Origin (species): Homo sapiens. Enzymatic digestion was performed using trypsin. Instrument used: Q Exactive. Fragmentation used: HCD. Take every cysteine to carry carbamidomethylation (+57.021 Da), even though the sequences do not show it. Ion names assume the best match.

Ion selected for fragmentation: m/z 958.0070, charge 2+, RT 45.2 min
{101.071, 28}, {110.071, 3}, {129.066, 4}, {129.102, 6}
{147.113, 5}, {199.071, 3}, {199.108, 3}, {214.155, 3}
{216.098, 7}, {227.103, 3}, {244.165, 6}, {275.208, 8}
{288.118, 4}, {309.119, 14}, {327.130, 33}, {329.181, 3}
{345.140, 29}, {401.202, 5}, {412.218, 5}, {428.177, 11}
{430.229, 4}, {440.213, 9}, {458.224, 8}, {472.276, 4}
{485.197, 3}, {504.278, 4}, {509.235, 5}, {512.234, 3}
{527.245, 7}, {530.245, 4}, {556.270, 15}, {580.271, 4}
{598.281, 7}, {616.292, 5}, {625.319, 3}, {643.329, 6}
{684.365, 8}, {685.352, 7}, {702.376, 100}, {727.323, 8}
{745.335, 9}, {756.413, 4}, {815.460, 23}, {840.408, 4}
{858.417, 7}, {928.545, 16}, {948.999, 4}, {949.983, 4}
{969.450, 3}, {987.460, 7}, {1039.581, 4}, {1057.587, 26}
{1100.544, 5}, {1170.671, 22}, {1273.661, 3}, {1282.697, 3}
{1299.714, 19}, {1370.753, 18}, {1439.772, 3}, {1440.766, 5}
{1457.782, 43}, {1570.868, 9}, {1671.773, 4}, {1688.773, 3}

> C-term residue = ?
Lysine (K).

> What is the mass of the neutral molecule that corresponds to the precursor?
The neutral mass is 1913.999 Da, from (m/z − 1.00728) × 2.

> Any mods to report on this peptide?
No modification to report.

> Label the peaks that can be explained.
y1+ +K: 147.11
y2+ +K: 275.21
y4+ +ND: 504.28
y6+ +PT: 702.38
y7+ +L: 815.46
y8+ +L: 928.55
y9+ +E: 1057.59
y10+ +I: 1170.67
y11+ +E: 1299.71
y12+ +A: 1370.75
y13+ +S: 1457.78
y14+ +I: 1570.87
b3+ +ESQ: 345.14
b4+ +I: 458.22
b6+ +SA: 616.29
b7+ +E: 745.34
b8+ +I: 858.42
b9+ +E: 987.46
b10+ +L: 1100.54
y1-H2O+: 129.10
y6-H2O+: 684.37
y6-NH3+: 685.35
y9-H2O+: 1039.58
y11-NH3+: 1282.70
y13-H2O+: 1439.77
y13-NH3+: 1440.77
b2-H2O+: 199.07
b3-H2O+: 327.13
b4-H2O+: 440.21
b5-H2O+: 527.25
b6-H2O+: 598.28
b7-H2O+: 727.32
b8-H2O+: 840.41
b9-H2O+: 969.45
a4+: 430.23
p-H2O++: 949.00
PT internal: 199.11
SQ internal: 216.10
SAE internal: 288.12
SQI internal: 329.18
ISAE internal: 401.20
PTND internal: 428.18
PTNDK internal: 556.27
imm(Q): 101.07

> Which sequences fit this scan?
ESQISAEIELLPTNDKK
Estimated confidence: near certain, 99%

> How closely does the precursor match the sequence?
Since the calculated m/z is 958.0046, the error works out to +2.5 ppm.

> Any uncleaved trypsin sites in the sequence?
Yes, 1; the enzyme did not cut after K16.